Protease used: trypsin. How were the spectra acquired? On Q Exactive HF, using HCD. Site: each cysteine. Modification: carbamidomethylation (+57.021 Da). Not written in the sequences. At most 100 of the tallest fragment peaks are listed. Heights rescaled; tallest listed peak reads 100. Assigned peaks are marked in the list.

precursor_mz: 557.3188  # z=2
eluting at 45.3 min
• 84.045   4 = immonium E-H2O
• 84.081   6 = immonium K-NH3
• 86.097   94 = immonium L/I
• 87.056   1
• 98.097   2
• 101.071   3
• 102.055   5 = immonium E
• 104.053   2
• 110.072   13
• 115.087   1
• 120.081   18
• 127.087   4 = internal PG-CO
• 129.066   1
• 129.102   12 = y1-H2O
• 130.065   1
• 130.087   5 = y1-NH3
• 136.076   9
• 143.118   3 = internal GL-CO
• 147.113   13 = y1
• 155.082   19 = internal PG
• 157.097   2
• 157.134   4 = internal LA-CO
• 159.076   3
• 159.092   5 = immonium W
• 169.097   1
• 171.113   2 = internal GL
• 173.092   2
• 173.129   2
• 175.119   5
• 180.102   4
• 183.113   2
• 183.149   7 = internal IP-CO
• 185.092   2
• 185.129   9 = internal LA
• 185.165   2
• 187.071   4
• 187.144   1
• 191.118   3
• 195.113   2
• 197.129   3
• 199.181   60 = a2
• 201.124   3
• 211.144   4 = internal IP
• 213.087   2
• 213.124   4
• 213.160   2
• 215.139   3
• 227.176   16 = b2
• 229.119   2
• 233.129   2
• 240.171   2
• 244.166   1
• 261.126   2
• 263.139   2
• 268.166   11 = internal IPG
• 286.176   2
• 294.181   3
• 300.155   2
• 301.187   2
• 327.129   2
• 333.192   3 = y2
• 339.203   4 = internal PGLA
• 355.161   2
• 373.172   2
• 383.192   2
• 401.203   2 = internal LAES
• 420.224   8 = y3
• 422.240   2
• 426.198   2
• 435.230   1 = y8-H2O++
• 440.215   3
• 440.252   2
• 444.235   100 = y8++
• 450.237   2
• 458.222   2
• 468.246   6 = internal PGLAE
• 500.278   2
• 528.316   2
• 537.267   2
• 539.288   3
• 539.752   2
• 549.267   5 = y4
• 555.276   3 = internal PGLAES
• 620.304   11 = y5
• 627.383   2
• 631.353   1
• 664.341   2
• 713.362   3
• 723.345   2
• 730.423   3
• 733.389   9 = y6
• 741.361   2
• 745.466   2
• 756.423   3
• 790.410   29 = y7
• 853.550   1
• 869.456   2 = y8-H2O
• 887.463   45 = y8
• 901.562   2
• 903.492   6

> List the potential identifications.
IIPGLAESWK
Assignment confidence: 0.99

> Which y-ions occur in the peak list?
y1, y2, y3, y4, y5, y6, y7 and y8.

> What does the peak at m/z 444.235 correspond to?
Peak at m/z 444.235, assigned y8++: the last 8 residues (PGLAESWK), charge 2+.